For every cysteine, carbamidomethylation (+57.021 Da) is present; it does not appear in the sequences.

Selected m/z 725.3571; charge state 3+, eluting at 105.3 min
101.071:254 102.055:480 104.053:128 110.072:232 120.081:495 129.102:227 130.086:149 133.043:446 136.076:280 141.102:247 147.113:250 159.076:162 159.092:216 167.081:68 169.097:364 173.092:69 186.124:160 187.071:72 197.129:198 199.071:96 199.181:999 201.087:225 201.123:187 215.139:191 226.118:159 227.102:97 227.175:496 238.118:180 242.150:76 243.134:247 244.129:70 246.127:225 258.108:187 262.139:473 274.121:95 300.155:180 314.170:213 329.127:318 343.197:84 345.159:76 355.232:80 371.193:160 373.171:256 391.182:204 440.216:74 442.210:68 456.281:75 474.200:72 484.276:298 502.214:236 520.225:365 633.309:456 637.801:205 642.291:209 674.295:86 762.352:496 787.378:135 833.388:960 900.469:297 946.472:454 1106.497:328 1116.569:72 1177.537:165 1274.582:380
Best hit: IIAN(deam)ALSSEPACLAEIEEDK
Est. probability: 0.99
Runners-up: none
Elemental formula: C92H152N22O36S; Precursor error: +1.6 ppm; Taxon: Homo sapiens; Order not shown by the fragments: A3-A5, L6-E9
Matched peaks: 102.055: E immonium; 129.102: y1-H2O+; 130.086: y1-NH3+; 133.043: C(cam) immonium; 141.102: internal-PA-CO; 147.113: y1+; 159.076: internal-AN(deam)-CO; 169.097: internal-PA; 173.092: internal-AE-CO; 187.071: internal-AN(deam); 199.181: a2+; 201.087: internal-AE; 201.123: internal-LS; 215.139: internal-EI-CO; 227.102: internal-EP; 227.175: b2+; 243.134: internal-EI; 244.129: y2-H2O+; 246.127: internal-CL-CO; 258.108: internal-AN(deam)A; 262.139: y2+; 274.121: internal-CL; 300.155: internal-IAN(deam); 314.170: internal-LAE; 329.127: internal-PAC; 345.159: internal-ACL; 371.193: internal-IAN(deam)A; 373.171: y3-H2O+; 391.182: y3+; 442.210: internal-PACL; 456.281: a5+; 474.200: internal-CLAE; 484.276: b5+; 502.214: y4-H2O+; 520.225: y4+; 633.309: y5+; 637.801: y11++; 642.291: internal-PACLAE; 762.352: y6+; 833.388: y7+; 900.469: b9+; 946.472: y8+; 1106.497: y9+; 1177.537: y10+; 1274.582: y11+

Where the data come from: The sample originates from Homo sapiens. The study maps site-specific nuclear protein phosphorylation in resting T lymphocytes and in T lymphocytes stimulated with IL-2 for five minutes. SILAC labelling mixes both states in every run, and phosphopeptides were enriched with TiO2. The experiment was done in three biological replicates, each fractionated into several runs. Experimental condition: material: T lymphocyte nuclei; extract: TiO2 phosphopeptide enrichment; silac mix: resting vs IL-2 stimulated 5 min. Proteolysis: trypsin. Frag. method: HCD.